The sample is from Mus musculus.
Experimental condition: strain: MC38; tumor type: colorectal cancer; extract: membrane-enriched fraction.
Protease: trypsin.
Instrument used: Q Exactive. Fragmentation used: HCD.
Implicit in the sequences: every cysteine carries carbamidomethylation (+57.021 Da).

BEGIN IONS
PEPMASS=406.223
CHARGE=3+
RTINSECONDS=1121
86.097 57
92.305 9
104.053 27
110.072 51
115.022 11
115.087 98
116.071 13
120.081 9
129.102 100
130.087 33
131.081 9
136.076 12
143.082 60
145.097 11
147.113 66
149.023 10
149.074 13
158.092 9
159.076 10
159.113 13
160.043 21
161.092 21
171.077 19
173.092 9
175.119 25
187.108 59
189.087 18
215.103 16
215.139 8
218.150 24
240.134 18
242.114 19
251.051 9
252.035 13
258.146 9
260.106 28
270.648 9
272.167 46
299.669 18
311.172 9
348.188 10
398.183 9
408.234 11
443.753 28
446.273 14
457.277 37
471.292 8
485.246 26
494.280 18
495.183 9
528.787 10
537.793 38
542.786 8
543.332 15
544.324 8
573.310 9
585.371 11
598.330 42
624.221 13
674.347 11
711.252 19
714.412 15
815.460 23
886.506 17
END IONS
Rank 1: AASTATEKPAAAK
Certainty: 99%
Not ruled out: none found
PTMs: none; Elemental formula: C51H89N15O19; Monoisotopic mass: 1215.6459 Da; Explained intensity: 44%; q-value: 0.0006; From protein: Histone H1.1 (H1-1, P43275); Position in protein: 10-22; Specificity: one end was not made by the enzyme; Order taken from the database: P9-A10
Interpreted peaks: 115.087 -> a2 | 129.102 -> y1-H2O | 130.087 -> y1-NH3 | 143.082 -> b2 | 145.097 -> y3 2+ | 147.113 -> y1 | 218.150 -> y2 | 240.134 -> int PAA | 311.172 -> int PAAA | 408.234 -> y8 2+ | 443.753 -> y9 2+ | 457.277 -> y5 | 494.280 -> y10 2+ | 528.787 -> y11-H2O 2+ | 537.793 -> y11 2+ | 573.310 -> y12 2+ | 585.371 -> y6 | 714.412 -> y7 | 815.460 -> y8 | 886.506 -> y9